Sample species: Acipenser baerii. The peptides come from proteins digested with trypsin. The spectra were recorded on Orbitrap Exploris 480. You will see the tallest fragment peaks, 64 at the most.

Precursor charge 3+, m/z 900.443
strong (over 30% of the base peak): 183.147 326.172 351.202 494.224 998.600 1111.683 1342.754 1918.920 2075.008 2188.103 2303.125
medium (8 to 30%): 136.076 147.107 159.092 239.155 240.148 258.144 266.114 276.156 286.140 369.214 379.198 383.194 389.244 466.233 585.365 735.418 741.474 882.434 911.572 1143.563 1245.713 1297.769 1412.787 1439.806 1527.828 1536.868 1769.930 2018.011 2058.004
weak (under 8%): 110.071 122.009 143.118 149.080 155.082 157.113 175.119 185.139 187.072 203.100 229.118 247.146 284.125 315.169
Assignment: EGPIDLGVC(+45.99)NQDDWISAVRPVIEK, 99%
PTMs: methylthio (MMTS) blocking on C9; Intensity explained: 70%; Cleavages seen: 18 of 23; Observed mass: 2698.307 Da; Stretches of unproven order: E1-G2, N10-Q11, A17-V18, P20-V21, E23-K24
Peak annotations: 155.082 internal GP | 159.092 Imm-W | 187.072 b2 | 229.118 internal ID | 258.144 y2-H2O | 266.114 b3-H2O | 276.156 y2 | 284.125 b3 | 286.140 internal DLG | 326.172 internal PID | 379.198 b4-H2O | 383.194 internal GPID | 389.244 y3 | 494.224 b5-H2O | 585.365 y5 | 741.474 y6 | 911.572 y8 | 998.600 y9 | 1111.683 y10 | 1143.563 y20-NH3++ | 1297.769 y11 | 1412.787 y12 | 1527.828 y13 | 1769.930 y15 | 1918.920 y16 | 2018.011 y17 | 2058.004 y18-NH3 | 2075.008 y18 | 2188.103 y19 | 2303.125 y20